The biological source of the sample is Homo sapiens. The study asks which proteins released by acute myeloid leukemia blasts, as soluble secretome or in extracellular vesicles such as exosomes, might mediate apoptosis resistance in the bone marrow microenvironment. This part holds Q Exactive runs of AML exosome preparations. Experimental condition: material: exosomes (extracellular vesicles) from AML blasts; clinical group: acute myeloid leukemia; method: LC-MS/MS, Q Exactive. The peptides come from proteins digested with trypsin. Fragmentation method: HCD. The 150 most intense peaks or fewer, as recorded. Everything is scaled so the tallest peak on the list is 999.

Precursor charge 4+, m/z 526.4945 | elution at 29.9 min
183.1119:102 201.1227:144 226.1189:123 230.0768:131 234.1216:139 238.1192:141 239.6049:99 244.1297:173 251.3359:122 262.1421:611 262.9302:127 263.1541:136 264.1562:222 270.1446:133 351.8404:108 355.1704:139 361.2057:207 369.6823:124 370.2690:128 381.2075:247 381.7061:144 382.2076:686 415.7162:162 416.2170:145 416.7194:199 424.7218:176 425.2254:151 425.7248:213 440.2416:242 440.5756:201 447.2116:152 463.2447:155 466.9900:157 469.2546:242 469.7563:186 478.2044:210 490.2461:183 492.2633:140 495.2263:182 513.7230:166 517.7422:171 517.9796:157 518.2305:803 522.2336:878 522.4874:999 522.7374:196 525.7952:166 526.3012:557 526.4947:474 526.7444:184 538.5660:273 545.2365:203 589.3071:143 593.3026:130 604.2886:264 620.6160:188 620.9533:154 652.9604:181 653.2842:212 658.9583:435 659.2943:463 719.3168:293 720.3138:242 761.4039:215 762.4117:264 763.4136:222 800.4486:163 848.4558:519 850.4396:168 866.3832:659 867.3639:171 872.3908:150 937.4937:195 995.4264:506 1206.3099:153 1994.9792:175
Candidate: KNN[+0.9840]HQEDKIEFDNEVDK
Estimated probability: 65%
Runners-up: KN[+0.9840]NHQEDKIEFDNEVDK (prob. 30%)
The fragments leave the site open.
Source protein: Receptor-type tyrosine-protein phosphatase C (PTPRC, P08575)
Residues: 1238-1254
Species: Homo sapiens
Measured neutral mass: 2101.949 Da
Annotation under the best match: 522.4874 -> p-NH3++++ isotope | 522.2336 -> p-NH3++++ | 866.3832 -> y7+ | 262.1421 -> y2+ | 995.4264 -> y8+ | 526.4947 -> p++++ | 659.2943 -> y16+++ isotope | 658.9583 -> y16+++ | 719.3168 -> y6+ | 538.5660 -> b13+++ | 604.2886 -> y5+ | 720.3138 -> y6+ isotope | 478.2044 -> b4-NH3+ | 361.2057 -> y3+ | 522.7374 -> p-NH3++++ 2nd isotope | 526.7444 -> p++++ isotope | 490.2461 -> y4+ | 495.2263 -> b4+ | 652.9604 -> b16+++ | 244.1297 -> y2-H2O+ | 867.3639 -> b7+ | 226.1189 -> b2-NH3+ | 239.6049 -> b4-NH3++